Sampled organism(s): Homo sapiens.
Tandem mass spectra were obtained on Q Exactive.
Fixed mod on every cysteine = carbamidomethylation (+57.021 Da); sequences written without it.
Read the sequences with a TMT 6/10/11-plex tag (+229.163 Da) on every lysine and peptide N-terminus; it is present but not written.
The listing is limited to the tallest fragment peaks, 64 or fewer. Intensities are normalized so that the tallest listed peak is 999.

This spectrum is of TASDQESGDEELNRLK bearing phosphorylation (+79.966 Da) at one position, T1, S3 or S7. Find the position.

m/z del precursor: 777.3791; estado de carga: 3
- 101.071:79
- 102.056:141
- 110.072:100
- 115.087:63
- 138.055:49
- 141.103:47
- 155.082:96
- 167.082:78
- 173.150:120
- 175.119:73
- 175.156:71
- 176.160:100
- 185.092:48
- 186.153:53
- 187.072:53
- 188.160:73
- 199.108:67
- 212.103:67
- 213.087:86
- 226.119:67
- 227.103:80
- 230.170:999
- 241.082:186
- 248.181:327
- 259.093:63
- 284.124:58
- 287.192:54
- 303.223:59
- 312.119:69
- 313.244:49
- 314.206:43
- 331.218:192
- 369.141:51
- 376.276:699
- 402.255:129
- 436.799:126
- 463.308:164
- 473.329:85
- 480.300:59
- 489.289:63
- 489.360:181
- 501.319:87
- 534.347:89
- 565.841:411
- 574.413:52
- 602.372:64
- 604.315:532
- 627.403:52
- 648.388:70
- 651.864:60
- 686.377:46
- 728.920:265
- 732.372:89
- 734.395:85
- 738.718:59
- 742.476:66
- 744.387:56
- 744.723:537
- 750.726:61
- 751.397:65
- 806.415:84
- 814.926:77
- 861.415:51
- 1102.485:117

Ion evidence (b3 at 489.289, b4 at 604.315 and b5 at 732.372) fits S7, not S3. For b1 at 331.218, b2 at 402.255 and b4 at 604.315, S7 gives a match and placement on T1 gives none. The position is S7, as in TASDQES(ph)GDEELNRLK.

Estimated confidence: 99%
Explained peaks: 101.071 -> Imm-Q | 102.056 -> Imm-E | 230.170 -> intact tag | 241.082 -> int. EE-H2O | 259.093 -> int. EE | 303.223 -> a1 | 331.218 -> b1 | 376.276 -> y1 | 402.255 -> b2 | 436.799 -> y5++ | 489.289 -> b3 | 489.360 -> y2 | 501.319 -> y6++ | 565.841 -> y7++ | 604.315 -> b4 | 651.864 -> y9++ | 686.377 -> y10-H3PO4++ | 732.372 -> b5 | 742.476 -> y4-NH3 | 744.723 -> precursor-H3PO4+++ | 814.926 -> y12-H3PO4++ | 861.415 -> b6 | 1102.485 -> b9-H3PO4